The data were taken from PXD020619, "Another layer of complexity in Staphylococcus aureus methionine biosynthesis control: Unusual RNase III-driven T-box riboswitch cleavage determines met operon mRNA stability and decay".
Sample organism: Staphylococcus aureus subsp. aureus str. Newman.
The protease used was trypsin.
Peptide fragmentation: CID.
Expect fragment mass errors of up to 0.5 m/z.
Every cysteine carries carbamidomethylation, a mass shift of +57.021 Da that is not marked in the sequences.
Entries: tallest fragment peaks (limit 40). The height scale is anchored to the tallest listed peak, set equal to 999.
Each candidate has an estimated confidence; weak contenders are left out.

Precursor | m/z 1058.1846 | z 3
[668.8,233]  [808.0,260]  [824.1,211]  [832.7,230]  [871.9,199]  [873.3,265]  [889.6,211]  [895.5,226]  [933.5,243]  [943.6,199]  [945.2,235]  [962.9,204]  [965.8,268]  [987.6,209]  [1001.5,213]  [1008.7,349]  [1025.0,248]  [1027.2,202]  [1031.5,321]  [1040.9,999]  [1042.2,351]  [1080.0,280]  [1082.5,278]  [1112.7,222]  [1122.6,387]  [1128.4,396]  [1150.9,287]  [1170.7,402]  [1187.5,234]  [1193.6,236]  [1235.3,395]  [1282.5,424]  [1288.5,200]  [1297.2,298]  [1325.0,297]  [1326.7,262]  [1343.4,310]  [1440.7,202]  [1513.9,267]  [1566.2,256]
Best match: EQIEDAIQGADMVFVTSGMGGGTGTGAAPVVAK[Label:13C(6)15N(2)] [tentative]
Neutral mass: 3171.532 Da
Annotated peaks: y14 (1150.9) | y26 2+ (1187.5) | b11 (1170.7) | b15 2+ (824.1) | b20 2+ (1040.9) | b28 2+ (1326.7) | y27-H2O 2+ (1235.3) | b20-H2O 2+ (1031.5)